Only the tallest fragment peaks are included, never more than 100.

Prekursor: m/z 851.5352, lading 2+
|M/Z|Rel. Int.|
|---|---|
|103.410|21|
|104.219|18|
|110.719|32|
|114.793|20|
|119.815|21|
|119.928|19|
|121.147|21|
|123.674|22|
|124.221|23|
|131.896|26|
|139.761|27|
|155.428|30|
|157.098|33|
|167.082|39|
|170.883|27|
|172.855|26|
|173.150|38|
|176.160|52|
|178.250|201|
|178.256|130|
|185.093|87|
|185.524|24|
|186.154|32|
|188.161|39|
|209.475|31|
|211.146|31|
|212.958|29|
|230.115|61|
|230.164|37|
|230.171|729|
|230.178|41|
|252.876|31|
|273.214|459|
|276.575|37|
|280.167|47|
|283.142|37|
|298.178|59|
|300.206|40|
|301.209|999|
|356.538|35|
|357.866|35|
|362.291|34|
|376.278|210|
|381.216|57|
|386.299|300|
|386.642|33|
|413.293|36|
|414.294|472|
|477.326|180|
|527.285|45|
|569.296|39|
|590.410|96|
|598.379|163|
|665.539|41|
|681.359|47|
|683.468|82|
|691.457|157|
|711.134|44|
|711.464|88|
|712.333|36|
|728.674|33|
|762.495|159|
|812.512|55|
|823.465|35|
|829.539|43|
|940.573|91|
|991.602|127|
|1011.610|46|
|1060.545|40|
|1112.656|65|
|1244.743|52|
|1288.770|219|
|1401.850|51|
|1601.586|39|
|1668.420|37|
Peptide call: [TMT6plex]-ALPSLTQATLTK[TMT6plex] (high, 99%)
Elemental formula: C71[13C]8H138N16[15N]2O22 | Calculated mass: 1701.0442 Da | Share of listed intensity explained: 74% | Cleavages seen: 10 of 11 | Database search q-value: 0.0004 | Observed mass: 1701.056 Da | Residues the ladder does not order: P3-S4
Peak assignments: int. PS-CO at 157.098 | int. PS-H2O at 167.082 | int. PS at 185.093 | int. LP at 211.146 | int. TQ at 230.115 | intact tag at 230.171 | a1 at 273.214 | int. LPS-H2O at 280.167 | int. LPS at 298.178 | b1 at 301.209 | y1 at 376.278 | a2 at 386.299 | b2 at 414.294 | y2 at 477.326 | int. PSLTQ at 527.285 | y3 at 590.410 | b4 at 598.379 | a5 at 683.468 | y4 at 691.457 | b5 at 711.464 | y5 at 762.495 | b6 at 812.512 | b7 at 940.573 | y7 at 991.602 | b8 at 1011.610 | b9 at 1112.656 | y10 at 1288.770 | y11 at 1401.850

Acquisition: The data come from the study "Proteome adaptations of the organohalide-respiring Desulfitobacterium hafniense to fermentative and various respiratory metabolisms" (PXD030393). Sample source (organism): Desulfitobacterium hafniense DCB-2. Recorded for this sample: strain: DCB-2; material: cells; extract: OFF-Gel peptide fraction; fraction: 12. Protease for the digest: trypsin. How were the spectra acquired? On Orbitrap Fusion Lumos, using HCD.